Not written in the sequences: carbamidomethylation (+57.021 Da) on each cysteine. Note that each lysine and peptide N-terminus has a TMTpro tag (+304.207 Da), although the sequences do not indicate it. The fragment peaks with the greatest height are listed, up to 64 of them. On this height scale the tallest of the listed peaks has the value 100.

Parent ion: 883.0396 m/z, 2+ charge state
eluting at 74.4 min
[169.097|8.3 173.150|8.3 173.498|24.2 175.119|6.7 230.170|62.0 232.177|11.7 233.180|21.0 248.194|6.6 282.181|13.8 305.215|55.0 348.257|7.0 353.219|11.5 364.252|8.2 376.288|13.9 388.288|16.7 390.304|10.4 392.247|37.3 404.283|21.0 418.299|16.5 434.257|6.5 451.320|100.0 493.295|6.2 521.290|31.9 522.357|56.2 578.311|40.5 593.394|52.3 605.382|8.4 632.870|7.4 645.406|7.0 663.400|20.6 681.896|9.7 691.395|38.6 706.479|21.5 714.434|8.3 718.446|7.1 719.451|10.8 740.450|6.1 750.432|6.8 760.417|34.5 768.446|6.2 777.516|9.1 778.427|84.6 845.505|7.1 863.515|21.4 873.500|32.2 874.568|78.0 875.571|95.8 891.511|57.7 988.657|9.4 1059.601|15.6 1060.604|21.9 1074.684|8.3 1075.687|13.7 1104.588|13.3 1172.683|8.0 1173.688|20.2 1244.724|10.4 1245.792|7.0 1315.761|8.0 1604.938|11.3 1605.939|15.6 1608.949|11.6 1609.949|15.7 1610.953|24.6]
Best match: SEGLSLPALAAK, probability 99%
PTMs: only the fixed ones
Theoretical neutral mass: 1764.0642 Da
Precursor error: +0.2 ppm
Intensity explained: 59%
Cleavages seen: 11 of 11
Observed mass: 1764.065 Da
Peak labels:
ion	m/z
internal PA	169.097
internal LPA	282.181
intact tag	305.215
internal PALA	353.219
a1	364.252
b1	392.247
y1	451.320
a2	493.295
b2	521.290
y2	522.357
b3	578.311
y3	593.394
a4	663.400
b4	691.395
y4	706.479
a5	750.432
b5-H2O	760.417
y5	777.516
b5	778.427
a6	863.515
b6-H2O	873.500
y6	874.568
b6	891.511
b8	1059.601
y8	1074.684
b9	1172.683

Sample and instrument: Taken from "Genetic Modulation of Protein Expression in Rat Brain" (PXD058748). Sample origin: Rattus norvegicus. Sample conditions: material: whole brain. The proteins were cleaved with trypsin. Spectra from Orbitrap Fusion, fragmentation method HCD.